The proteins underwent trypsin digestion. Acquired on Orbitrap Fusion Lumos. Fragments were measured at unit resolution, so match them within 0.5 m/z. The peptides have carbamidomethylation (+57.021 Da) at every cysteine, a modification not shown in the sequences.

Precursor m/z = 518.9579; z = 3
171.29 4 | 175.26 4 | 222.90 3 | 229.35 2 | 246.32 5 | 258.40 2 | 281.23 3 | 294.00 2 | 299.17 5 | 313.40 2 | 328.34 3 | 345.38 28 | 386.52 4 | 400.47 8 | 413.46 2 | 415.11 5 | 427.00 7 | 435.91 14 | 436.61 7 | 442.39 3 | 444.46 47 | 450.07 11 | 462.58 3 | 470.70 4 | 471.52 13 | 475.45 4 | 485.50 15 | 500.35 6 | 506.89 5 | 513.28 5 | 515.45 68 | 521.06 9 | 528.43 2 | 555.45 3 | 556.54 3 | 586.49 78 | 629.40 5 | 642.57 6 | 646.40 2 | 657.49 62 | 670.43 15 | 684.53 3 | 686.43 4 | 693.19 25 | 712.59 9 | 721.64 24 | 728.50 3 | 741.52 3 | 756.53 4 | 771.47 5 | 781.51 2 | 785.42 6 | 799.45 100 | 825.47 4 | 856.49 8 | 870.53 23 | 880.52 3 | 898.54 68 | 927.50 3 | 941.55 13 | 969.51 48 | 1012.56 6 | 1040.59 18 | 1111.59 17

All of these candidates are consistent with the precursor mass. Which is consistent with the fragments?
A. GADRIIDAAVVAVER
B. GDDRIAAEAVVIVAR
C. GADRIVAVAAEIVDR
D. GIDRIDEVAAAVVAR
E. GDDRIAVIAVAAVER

D, sequence GIDRIDEVAAAVVAR.

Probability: 99%
Fragment assignments: 171.29 -> b2+; 175.26 -> y1+; 246.32 -> y2+; 345.38 -> y3+; 400.47 -> b7++; 442.39 -> b4+; 444.46 -> y4+; 450.07 -> b8++; 485.50 -> b9++; 515.45 -> y5+; 521.06 -> b10++; 555.45 -> b5+; 556.54 -> b11++; 586.49 -> y6+; 657.49 -> y7+; 670.43 -> b6+; 693.19 -> y13++; 756.53 -> y8+; 799.45 -> b7+; 870.53 -> a8+; 880.52 -> b8-H2O+; 898.54 -> b8+; 941.55 -> a9+; 969.51 -> b9+; 1040.59 -> b10+; 1111.59 -> b11+